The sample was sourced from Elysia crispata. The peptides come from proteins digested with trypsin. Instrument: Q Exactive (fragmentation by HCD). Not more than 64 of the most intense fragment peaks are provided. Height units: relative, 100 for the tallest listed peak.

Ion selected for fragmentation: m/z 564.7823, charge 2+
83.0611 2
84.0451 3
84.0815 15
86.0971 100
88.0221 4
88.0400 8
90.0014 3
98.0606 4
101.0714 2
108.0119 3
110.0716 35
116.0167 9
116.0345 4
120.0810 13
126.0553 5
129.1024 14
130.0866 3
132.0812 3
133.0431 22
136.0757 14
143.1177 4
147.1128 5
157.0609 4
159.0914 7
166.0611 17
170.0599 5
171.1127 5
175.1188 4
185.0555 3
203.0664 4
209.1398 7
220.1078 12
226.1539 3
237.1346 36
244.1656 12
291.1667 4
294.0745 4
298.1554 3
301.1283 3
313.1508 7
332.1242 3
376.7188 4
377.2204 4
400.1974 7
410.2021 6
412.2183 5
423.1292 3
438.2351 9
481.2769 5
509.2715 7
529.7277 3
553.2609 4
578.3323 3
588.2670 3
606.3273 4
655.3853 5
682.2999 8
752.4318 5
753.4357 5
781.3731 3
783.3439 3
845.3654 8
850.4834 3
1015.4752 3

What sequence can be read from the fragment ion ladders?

The precursor ion (m/z 564.7823, charge 2+) has a neutral mass of 1127.550 Da.

y series, read from the C-terminus, beginning at water plus a proton (19.018):
y1 147.1128: +128.0950 = K
y3 291.1667: +144.0539 = possibly G + S (order not shown)
y4 438.2351: +147.0684 = F
y5 553.2609: +115.0258 = D
y6 682.2999: +129.0390 = E
y7 845.3654: +163.0655 = Y
y9 1015.4752: +170.1098 = possibly A + V, or G + L/I (order not shown)
From the final y ion to the full peptide (MH+): 113.08 = L/I

Combined: L<170.1098>YEDF<144.0539>K. These steps give only the mass of each gap. Each L may be isoleucine.

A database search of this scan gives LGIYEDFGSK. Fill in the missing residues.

The gap of 170.1098 is GI, calculated 170.106.
The gap of 144.0539 is GS, calculated 144.053.
Total: 1127.550 Da calculated, 1127.550 Da from the precursor.

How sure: firm
Matched peaks: 84.0451 imm E-H2O, 84.0815 imm K-NH3, 86.0971 imm L/I, 88.0400 imm D, 120.0810 imm F, 129.1024 y1-H2O, 130.0866 y1-NH3, 136.0757 imm Y, 143.1177 a2, 147.1128 y1, 171.1127 b2, 291.1667 y3, 438.2351 y4, 553.2609 y5, 682.2999 y6, 845.3654 y7, 1015.4752 y9